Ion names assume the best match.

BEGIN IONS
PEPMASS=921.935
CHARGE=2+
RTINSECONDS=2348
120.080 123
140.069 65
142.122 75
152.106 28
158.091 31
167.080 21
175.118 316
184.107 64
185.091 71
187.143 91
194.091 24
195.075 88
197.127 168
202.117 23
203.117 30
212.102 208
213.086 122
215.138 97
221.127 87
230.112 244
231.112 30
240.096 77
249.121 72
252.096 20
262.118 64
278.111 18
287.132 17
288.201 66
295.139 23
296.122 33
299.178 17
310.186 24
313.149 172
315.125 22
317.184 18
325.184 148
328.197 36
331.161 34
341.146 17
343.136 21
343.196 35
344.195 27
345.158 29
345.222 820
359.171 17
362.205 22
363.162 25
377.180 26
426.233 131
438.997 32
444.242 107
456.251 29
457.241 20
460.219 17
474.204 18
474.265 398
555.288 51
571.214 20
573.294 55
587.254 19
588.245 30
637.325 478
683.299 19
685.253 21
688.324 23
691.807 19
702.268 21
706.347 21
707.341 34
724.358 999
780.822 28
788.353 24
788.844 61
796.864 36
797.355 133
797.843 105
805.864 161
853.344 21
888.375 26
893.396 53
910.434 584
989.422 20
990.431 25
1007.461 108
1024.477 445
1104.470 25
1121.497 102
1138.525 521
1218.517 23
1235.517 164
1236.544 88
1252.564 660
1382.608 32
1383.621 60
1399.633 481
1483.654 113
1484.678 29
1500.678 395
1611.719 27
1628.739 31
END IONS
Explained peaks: y1 (175.12); y2 (288.20); y3 (345.22); y4 (474.27); y5 (637.33); y6 (724.36); y7 (910.43); y8 (1024.48); y9 (1138.53); y10 (1252.56); y11 (1399.63); y12 (1500.68); y13 (1628.74); b2 (215.14); b3 (343.20); b4 (444.24); y1-NH3 (158.09); y3-NH3 (328.20); y4-H2O (456.25); y4-NH3 (457.24); y6-H2O (706.35); y8-NH3 (1007.46); y9-NH3 (1121.50); y11-NH3 (1382.61); y11-NH3^2+ (691.81); y12-NH3 (1483.65); y13-NH3 (1611.72); y13-H2O^2+ (805.86); b2-H2O (197.13); b3-H2O (325.18); b4-H2O (426.23); b5-H2O (573.29); b6-NH3 (688.32); a2 (187.14); internal TQ-CO (202.12); internal TQ-H2O (212.10); internal TF-CO (221.13); internal TQ (230.11); internal TF-H2O (231.11); internal TF (249.12); internal FN (262.12); internal TQT-H2O (313.15); internal TQT (331.16); internal NNN (343.14); internal QTF-H2O (359.17); internal TFN (363.16); internal QTF (377.18); Imm-F (120.08)
Top hit: LTQTFNNNWSYEGLR
Probability: 99%
Other candidates: n/a
Modifications: none | Elemental formula: C82H119N23O26 | Calculated monoisotopic mass: 1841.8697 Da | Explained intensity: 81% | From protein: Fasciculation and elongation protein zeta-1 (FEZ1, Q99689) | Location: 211-225 | Organism: Homo sapiens | Measured neutral mass: 1841.855 Da | Residues the ladder does not order: L1-T2

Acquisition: The sample was obtained from Homo sapiens. The fragments were produced by HCD.